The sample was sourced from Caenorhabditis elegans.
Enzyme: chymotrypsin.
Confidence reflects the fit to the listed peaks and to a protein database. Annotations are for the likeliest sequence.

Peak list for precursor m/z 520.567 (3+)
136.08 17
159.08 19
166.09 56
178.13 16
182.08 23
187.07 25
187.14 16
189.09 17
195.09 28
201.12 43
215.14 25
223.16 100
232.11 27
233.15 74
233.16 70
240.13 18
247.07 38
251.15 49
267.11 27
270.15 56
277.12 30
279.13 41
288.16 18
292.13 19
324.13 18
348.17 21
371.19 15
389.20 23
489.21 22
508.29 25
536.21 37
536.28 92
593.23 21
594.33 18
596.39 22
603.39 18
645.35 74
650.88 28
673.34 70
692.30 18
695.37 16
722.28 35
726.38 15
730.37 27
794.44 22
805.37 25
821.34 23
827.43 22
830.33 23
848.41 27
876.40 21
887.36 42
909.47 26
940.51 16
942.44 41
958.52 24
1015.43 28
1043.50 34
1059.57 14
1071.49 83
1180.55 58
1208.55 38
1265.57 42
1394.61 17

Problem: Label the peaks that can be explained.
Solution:
ion	m/z
y1 +F	166.09
y4 +HGE	489.21
y7 +PDE	830.33
y8 +G	887.36
b2 +HI	251.15
b4^2 +DL	240.13
b5 +G	536.28
b6 +H	673.34
b7 +G	730.37
b9 +PD	942.44
b10 +E	1071.49
b11 +H	1208.55
b12 +G	1265.57
b13 +E	1394.61
y2-18	277.12
b3-18	348.17
a2	223.16
a5	508.29
a6	645.35
a10	1043.50
a11	1180.55
int EHG	324.13
int PDEHG	536.21

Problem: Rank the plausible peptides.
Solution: HIDLGHGPDEHGEF, probability 99%